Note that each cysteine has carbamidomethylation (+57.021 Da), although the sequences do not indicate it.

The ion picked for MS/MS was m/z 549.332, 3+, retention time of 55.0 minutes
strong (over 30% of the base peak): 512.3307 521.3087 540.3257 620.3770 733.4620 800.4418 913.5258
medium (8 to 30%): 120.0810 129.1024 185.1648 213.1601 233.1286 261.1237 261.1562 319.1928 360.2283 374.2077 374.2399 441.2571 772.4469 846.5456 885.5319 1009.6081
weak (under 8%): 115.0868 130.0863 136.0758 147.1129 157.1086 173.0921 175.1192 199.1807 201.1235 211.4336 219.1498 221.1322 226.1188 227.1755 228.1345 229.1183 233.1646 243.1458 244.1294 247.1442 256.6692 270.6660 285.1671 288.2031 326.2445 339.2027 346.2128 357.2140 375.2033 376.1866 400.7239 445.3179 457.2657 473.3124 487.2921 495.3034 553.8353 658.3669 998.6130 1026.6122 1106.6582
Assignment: RQVGVPYIIVFLNK
Conf.: very high, 99%
PTMs: none | Share of listed intensity explained: 94% | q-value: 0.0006 | From protein: Elongation factor Tu (tuf1, Q0K5Z9) | Protein positions: 124-137 | Taxon: Cupriavidus necator | Observed mass: 1644.974 Da | Termini: one end was not made by the enzyme | Order not shown by the fragments: R1-Q2, V3-G4
Peak annotations:
ion	m/z
F immonium	120.0810
y1-18	129.1024
y1-17	130.0863
Y immonium	136.0758
y1	147.1129
internal IV-28	185.1648
internal II-28	199.1807
internal IV	213.1601
internal VF-28	219.1498
b4^2	221.1322
internal II	227.1755
internal QV	228.1345
internal PY-28	233.1286
y2-18	243.1458
y2-17	244.1294
internal VF	247.1442
internal PY	261.1237
y2	261.1562
b5^2	270.6660
b2	285.1671
b6^2	319.1928
internal IIV	326.2445
y3-17	357.2140
internal IVF	360.2283
internal PYI	374.2077
y3	374.2399
internal FLN	375.2033
b7^2	400.7239
b4	441.2571
b8^2	457.2657
internal IIVF	473.3124
internal PYII	487.2921
a5	512.3307
y4	521.3087
b5	540.3257
y9^2	553.8353
y5	620.3770
y6	733.4620
a7	772.4469
b7	800.4418
y7	846.5456
a8	885.5319
b8	913.5258
a9	998.6130
y8	1009.6081
b9	1026.6122
y9	1106.6582

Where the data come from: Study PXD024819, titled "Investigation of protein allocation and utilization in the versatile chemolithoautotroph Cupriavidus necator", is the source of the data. The sample was obtained from Cupriavidus necator H16. Conditions of this sample: strain: H16 (DSM 428); genome: GCA_000009285.2; material: whole cells; setting: chemostat steady state; medium: minimal medium, ammonium limitation (fructose carbon source); dilution rate: 0.25 per hour. The proteins underwent trypsin digestion. Fragmentation was carried out by HCD, with Q Exactive HF as the instrument.